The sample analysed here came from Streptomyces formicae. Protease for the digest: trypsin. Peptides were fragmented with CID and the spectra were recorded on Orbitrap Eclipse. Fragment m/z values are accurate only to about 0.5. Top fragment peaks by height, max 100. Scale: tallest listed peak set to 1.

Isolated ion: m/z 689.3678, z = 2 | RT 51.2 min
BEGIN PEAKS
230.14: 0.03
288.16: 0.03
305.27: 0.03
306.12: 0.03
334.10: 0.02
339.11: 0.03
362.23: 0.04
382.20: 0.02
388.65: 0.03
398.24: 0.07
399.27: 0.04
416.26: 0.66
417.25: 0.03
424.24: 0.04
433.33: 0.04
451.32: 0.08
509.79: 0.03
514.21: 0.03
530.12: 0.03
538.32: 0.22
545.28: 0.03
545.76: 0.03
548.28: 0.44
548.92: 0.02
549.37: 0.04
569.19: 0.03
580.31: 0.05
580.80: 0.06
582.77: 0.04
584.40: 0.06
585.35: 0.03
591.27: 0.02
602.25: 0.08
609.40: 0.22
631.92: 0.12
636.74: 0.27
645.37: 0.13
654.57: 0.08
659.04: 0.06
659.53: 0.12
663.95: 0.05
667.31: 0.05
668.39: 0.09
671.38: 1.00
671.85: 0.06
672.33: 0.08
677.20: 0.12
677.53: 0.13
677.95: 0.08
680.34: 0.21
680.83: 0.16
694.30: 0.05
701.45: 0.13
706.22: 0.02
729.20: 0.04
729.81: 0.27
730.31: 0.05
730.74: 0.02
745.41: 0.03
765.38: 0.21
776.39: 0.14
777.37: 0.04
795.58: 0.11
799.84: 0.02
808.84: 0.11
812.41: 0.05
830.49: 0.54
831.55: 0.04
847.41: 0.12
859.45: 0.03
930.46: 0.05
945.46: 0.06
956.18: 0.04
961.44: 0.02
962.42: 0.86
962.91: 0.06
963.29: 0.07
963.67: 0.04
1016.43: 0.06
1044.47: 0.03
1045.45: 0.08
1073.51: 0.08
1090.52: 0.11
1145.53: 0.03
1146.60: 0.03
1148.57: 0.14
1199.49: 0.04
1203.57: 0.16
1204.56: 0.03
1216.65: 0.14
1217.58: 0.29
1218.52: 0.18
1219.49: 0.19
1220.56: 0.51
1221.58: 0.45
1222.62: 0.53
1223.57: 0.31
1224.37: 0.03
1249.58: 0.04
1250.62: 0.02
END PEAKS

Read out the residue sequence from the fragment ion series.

The precursor sits at m/z 689.3678 with charge 2+, so the neutral mass is 1376.721 Da.

y series read C-terminus first; origin at water plus a proton (19.018):
y2 288.16: +269.14 = possibly L/I + R (order not shown)
y3 416.26: +128.10 = Q
y? 602.25: +185.99 = possibly W, or A + D, or E + G, or S + V (order not shown)
y? 701.45: +99.20 = V
y? 830.49: +129.04 = E
y? 945.46: +114.97 = D
y? 1016.43: +70.97 = A
How far from the last y ion to MH+? 361.30 = G with the terminal +304.21

Take a proton (1.007) as the start and read the b series from the N-terminus:
b1 362.23: +361.22 = G with the terminal +304.21
b2 433.33: +71.10 = A
b3 548.28: +114.95 = D
b4 677.20: +128.92 = E
b5 776.39: +99.19 = V
b6 847.41: +71.02 = A
b7 962.42: +115.01 = D
b8 1090.52: +128.10 = Q
b9 1203.57: +113.05 = L/I
The last b ion falls 156.15 short of MH+ minus water, which corresponds to R

Peptide: [TMTpro]-GADEVADQLR | calculated mass: 1376.722 Da. The steps do not tell L from I, so the letters chosen there are not shown by the ladders.

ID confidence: near certain
Fragment ions: 962.42 b7+ | 416.26 y3+ | 830.49 y7+ | 548.28 b3+ | 680.34 precursor-H2O++ | 1203.57 b9+ | 776.39 b5+ | 701.45 y6+ | 677.20 b4+ | 847.41 b6+ | 1090.52 b8+ | 602.25 y5+ | 1073.51 b8-NH3+ | 398.24 y3-H2O+ | 584.40 y5-H2O+ | 945.46 y8+ | 1016.43 y9+ | 812.41 y7-H2O+ | 831.55 y7+ 13C | 777.37 b5+ 13C | 362.23 b1+ | 433.33 b2+ | 514.21 y4-NH3+ | 288.16 y2+ | 417.25 y3+ 13C | 1204.56 b9+ 13C